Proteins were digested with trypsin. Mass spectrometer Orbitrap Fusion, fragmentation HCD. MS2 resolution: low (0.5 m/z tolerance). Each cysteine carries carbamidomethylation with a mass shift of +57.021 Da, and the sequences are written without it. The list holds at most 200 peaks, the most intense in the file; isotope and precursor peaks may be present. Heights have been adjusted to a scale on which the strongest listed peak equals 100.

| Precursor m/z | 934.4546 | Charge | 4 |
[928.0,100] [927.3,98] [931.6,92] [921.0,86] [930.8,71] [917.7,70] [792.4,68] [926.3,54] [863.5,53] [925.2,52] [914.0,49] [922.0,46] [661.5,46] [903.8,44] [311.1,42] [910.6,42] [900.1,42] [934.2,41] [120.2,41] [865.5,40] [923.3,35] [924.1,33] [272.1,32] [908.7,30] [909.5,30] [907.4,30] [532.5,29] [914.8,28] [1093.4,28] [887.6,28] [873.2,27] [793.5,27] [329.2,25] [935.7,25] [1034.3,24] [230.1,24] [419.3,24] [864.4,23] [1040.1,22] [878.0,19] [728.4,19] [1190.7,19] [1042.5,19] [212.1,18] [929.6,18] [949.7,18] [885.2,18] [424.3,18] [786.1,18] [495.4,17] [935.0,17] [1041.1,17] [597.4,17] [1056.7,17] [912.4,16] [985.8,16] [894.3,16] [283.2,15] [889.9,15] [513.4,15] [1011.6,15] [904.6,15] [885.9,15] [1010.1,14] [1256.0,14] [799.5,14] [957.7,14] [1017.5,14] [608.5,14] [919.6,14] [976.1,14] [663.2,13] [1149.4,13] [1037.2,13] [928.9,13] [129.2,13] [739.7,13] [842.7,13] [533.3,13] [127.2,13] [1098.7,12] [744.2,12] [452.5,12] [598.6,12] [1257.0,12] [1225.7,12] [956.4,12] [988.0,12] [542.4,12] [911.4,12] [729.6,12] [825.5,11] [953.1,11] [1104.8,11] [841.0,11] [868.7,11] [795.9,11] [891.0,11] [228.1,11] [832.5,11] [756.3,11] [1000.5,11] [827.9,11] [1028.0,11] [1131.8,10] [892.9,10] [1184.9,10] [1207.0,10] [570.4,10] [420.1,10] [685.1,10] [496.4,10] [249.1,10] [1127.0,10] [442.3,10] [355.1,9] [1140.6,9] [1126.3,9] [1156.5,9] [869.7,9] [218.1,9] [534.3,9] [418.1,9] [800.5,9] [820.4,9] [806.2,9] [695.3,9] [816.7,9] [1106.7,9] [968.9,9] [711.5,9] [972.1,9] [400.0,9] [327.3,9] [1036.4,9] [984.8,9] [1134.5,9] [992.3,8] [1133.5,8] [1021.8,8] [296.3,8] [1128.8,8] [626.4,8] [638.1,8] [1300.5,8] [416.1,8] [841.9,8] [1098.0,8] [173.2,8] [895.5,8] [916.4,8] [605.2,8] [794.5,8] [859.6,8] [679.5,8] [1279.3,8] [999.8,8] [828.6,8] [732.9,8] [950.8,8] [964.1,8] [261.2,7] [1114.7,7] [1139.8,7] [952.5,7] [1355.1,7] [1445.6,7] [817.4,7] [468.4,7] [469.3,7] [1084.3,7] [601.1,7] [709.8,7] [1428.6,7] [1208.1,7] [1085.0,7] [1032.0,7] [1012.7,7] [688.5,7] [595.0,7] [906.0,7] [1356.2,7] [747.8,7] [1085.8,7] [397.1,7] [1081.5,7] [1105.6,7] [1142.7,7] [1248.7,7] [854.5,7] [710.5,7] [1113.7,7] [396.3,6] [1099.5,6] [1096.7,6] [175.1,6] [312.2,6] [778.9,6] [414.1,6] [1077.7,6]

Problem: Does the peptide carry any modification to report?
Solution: Yes, report oxidation on M33.

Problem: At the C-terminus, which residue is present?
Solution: Arginine [R].

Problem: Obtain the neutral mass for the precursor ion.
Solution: It comes to 3733.789 Da, via (m/z − 1.00728) × 4.

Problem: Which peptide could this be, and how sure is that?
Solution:
  GATVIAIMDPYGHEDELKAAAEAGVNTFAMELM(ox)PR (0.99)

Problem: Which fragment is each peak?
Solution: 120.2 = imm. F, 129.2 = b2, 175.1 = y1, 230.1 = b3, 272.1 = y2, 329.2 = b4, 419.3 = y3, 424.3 = b5-H2O, 442.3 = b5, 495.4 = b6-H2O, 513.4 = b6, 532.5 = y4, 533.3 = y4 13C, 608.5 = b7-H2O, 626.4 = b7, 661.5 = y5, 786.1 = b15^2+, 792.4 = y6, 793.5 = y6 13C, 854.5 = b9-H2O, 863.5 = y7, 864.4 = y7 13C, 923.3 = y25^3+, 1077.7 = b21^2+, 1114.7 = b11-H2O, 1140.6 = y21^2+, 1225.7 = y10

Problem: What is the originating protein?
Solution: NAD(P) transhydrogenase subunit alpha part 1 (BK022_05945, A0A1S1P313), residues 88 to 122 (not unique: other genes encoding it, 1).

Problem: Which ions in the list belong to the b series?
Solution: b2, b3, b4, b5, b6, b7, b15 and b21.